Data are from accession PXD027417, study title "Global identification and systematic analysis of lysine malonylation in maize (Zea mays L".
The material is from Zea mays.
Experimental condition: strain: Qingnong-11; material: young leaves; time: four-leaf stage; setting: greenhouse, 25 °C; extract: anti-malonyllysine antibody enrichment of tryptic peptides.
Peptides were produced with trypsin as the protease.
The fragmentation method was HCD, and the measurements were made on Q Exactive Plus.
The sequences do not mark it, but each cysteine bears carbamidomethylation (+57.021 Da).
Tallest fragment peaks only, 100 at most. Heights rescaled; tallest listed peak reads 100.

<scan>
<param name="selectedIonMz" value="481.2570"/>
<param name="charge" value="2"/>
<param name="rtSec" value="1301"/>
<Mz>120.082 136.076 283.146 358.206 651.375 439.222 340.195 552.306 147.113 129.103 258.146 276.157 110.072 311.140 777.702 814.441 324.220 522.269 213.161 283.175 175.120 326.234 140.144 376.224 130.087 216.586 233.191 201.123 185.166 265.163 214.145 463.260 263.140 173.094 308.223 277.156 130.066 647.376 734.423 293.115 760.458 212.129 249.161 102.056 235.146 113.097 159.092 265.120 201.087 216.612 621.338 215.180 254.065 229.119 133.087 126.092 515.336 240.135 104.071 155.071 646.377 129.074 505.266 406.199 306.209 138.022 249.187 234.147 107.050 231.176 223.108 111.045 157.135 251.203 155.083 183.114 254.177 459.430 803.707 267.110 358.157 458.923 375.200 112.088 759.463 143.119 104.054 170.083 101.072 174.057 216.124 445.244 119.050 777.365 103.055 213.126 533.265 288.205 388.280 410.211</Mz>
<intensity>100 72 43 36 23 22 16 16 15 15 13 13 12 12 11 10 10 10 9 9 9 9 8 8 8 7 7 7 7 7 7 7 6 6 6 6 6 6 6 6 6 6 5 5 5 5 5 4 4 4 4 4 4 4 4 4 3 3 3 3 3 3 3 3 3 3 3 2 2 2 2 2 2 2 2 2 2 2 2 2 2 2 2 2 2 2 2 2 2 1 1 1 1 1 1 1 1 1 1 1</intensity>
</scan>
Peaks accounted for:
m/z 102.056: E immonium
m/z 120.082: F immonium
m/z 129.103: y1-H2O
m/z 130.087: y1-NH3
m/z 136.076: Y immonium
m/z 147.113: y1
m/z 185.166: internal VL-CO
m/z 213.161: internal VL
m/z 235.146: internal YV-CO
m/z 249.161: internal LY-CO
m/z 258.146: y2-H2O
m/z 263.140: internal YV
m/z 265.120: internal YE-CO
m/z 276.157: y2
m/z 277.156: internal LY
m/z 283.146: a2
m/z 293.115: internal YE
m/z 311.140: b2
m/z 376.224: internal YVL
m/z 406.199: internal LYE
m/z 410.211: b3
m/z 439.222: y3
m/z 505.266: internal VLYE
m/z 552.306: y4
m/z 651.375: y5
m/z 814.441: y6
Peptide candidates:
1) FYVLYEK [secure, 99%]
Modified residues: none
Stretches of unproven order: none